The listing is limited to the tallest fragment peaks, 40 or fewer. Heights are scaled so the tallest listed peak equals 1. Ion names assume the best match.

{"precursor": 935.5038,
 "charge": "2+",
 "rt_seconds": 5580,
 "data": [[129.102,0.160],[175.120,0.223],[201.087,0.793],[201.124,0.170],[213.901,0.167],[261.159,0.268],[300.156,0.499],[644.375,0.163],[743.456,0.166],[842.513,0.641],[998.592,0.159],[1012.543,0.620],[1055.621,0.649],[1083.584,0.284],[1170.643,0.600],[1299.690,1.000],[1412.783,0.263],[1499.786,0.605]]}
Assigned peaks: 175.12 = y1 +R; 644.38 = y5; 842.51 = y7 +VV; 998.59 = y9 +GV; 1055.62 = y10 +G; 1170.64 = y11 +D; 1299.69 = y12 +E; 1412.78 = y13 +L; 1499.79 = y14 +S; 201.09 = b2 +EA; 300.16 = b3 +V; 201.12 = int SL
Top hit: EAVASLEDGGVVVIENLR, probability 0.99
Formula: C80H136N22O29
Calculated monoisotopic mass: 1868.9844 Da
Precursor error: +4.6 ppm
Share of listed intensity explained: 78%
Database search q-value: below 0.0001
Observed mass: 1868.993 Da
Order not fixed by the main ion series: E1-A2, G10-V11, I14-L17

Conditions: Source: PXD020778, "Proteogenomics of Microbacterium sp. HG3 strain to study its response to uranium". Species of origin: Microbacterium sp. Recorded for this sample: strain: HG3. The protease here was trypsin. Acquisition instrument: Q Exactive HF.